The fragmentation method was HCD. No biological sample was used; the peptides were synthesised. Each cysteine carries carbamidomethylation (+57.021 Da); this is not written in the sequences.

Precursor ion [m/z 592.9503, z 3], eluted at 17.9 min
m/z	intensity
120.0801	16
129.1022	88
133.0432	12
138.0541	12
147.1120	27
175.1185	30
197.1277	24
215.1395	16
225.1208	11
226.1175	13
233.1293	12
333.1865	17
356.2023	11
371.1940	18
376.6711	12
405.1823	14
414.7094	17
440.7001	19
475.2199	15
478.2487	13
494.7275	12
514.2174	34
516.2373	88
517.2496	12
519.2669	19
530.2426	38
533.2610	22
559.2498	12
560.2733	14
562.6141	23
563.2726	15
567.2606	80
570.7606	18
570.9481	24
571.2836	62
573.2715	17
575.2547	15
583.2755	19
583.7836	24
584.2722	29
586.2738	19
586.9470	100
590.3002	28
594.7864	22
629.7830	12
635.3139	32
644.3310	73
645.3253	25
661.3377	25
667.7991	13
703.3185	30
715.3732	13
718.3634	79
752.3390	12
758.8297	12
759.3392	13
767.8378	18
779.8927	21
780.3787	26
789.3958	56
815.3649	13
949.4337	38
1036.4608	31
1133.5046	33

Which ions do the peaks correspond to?
133.0432: immonium C(cam), 175.1185: y1, 333.1865: y3, 356.2023: b4, 371.1940: b7^2, 414.7094: b8^2, 475.2199: y9^2, 494.7275: b9^2, 516.2373: b5, 519.2669: y4, 530.2426: b10^2, 567.2606: y11^2, 573.2715: y5-17, 586.9470: parent-18^3, 590.3002: y5, 629.7830: b13^2, 644.3310: b6, 661.3377: y6, 718.3634: y7, 789.3958: y8, 949.4337: y9, 1036.4608: y10, 1133.5046: y11

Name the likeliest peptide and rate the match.
  RAGACKPSCAGAAWSAR (very strong)

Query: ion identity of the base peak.
m/z 586.9470 is due to parent-18^3, that is, the whole peptide after loss of water.

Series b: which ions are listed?
b4, b5, b6, b7, b8, b9, b10 and b13.

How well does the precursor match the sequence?
With a calculated m/z of 592.9509, the error comes to -1.0 ppm.